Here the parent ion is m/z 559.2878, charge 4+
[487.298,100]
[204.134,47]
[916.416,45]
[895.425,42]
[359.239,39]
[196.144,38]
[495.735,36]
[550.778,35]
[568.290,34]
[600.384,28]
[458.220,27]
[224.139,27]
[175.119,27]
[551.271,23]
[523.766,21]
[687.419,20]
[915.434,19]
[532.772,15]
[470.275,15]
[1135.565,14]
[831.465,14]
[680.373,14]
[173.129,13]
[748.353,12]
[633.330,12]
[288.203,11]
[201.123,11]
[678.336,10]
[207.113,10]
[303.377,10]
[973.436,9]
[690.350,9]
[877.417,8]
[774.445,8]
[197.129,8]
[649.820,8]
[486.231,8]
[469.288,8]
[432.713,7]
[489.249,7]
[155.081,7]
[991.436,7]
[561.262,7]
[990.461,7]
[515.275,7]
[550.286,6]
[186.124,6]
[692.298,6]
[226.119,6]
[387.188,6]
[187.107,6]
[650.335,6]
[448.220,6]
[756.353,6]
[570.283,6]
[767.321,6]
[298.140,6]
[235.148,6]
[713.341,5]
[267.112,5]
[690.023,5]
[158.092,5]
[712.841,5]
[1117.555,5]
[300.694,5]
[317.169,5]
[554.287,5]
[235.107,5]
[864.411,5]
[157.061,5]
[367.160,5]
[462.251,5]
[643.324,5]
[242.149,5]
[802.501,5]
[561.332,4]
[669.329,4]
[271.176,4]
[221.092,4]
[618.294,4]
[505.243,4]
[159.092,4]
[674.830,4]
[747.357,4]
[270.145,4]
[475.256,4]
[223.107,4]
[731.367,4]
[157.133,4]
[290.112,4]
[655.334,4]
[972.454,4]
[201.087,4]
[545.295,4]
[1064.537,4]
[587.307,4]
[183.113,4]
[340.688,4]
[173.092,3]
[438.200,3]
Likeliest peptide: [Carbamidomethyl]-KHEALMSDLSAYGSSIQALR
Probability correct: 0.25
Runners-up: K[Carbamidomethyl]HEALMSDLSAYGSSIQALR (0.10)
Fragment assignments for the leading candidate: y1 (175.119) | y2 (288.203) | y3 (359.239) | y4 (487.298) | y5 (600.384) | y5++ (300.694) | y6 (687.419) | y7 (774.445) | y8 (831.465) | b1 (186.124) | y1-NH3 (158.092) | y2-NH3 (271.176) | y4-H2O (469.288) | y4-NH3 (470.275) | y9-NH3++ (489.249) | y11-NH3 (1135.565) | y11-NH3++ (568.290) | int DLSA (387.188)

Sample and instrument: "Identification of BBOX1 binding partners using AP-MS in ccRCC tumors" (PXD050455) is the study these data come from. Organism(s): Homo sapiens. Conditions of this sample: material: cell-derived xenograft tumor; extract: HA-agarose immunoprecipitate, tryptic digest. Proteins were subjected to digestion with trypsin. Acquisition details: instrument Q Exactive HF, fragmentation HCD.